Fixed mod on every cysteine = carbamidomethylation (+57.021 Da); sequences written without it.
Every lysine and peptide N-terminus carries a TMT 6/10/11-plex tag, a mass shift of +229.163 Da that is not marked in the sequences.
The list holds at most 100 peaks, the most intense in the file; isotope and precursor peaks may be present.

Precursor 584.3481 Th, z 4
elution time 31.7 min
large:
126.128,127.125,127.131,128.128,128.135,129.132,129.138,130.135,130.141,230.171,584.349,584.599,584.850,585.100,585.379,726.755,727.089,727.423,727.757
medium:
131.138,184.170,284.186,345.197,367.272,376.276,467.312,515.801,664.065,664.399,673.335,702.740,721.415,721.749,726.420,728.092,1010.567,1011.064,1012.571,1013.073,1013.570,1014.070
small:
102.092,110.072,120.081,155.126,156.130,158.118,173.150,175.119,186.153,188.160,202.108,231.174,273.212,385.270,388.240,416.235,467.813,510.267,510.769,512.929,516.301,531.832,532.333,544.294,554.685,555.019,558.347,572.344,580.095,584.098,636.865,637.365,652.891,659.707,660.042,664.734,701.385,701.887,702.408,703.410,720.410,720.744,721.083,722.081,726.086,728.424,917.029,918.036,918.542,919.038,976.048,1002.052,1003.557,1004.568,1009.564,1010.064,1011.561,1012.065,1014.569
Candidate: DAQEKLEQ(deam)AEKK 0.99
Mods: deamidation on Q8; Chemical formula: C91[13C]16H180N20[15N]4O32; Theoretical neutral mass: 2333.3614 Da; Precursor error: +0.8 ppm; Matched intensity: 67%; Cleavages seen: 10 of 11; From protein: Tropomyosin beta chain (Tpm2, P58774); Taxon: Mus musculus; Precursor neutral mass: 2333.363 Da; Order taken from the database: A9-E10
Fragment matches: 126.128 (tag reporter), 127.125 (tag reporter), 127.131 (tag reporter), 128.128 (tag reporter), 128.135 (tag reporter), 129.132 (tag reporter), 129.138 (tag reporter), 130.135 (tag reporter), 130.141 (tag reporter), 131.138 (tag reporter), 230.171 (whole tag), 231.174 (whole tag 13C), 345.197 (b1+), 367.272 (y2++), 376.276 (y1+), 388.240 (a2+), 416.235 (b2+), 467.312 (y4++), 467.813 (y4++ 13C), 515.801 (b5++), 516.301 (b5++ 13C), 531.832 (y5++), 532.333 (y5++ 13C), 544.294 (b3+), 554.685 (y8+++), 555.019 (y8+++ 13C), 558.347 (int AEK), 572.344 (b6++), 580.095 (precursor-NH3++++), 584.349 (precursor++++), 584.599 (precursor++++ 13C), 584.850 (precursor++++ 13C2), 585.100 (precursor++++ 13C3), 636.865 (b7++), 637.365 (b7++ 13C), 652.891 (y7++), 664.065 (y11+++), 664.399 (y11+++ 13C), 664.734 (y11+++ 13C2), 673.335 (b4+), 701.385 (b8++), 701.887 (b8++ 13C)

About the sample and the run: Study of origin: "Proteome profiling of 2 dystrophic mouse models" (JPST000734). The sample was obtained from Mus musculus. Protein digestion was performed with trypsin. Measured on Q Exactive (HCD).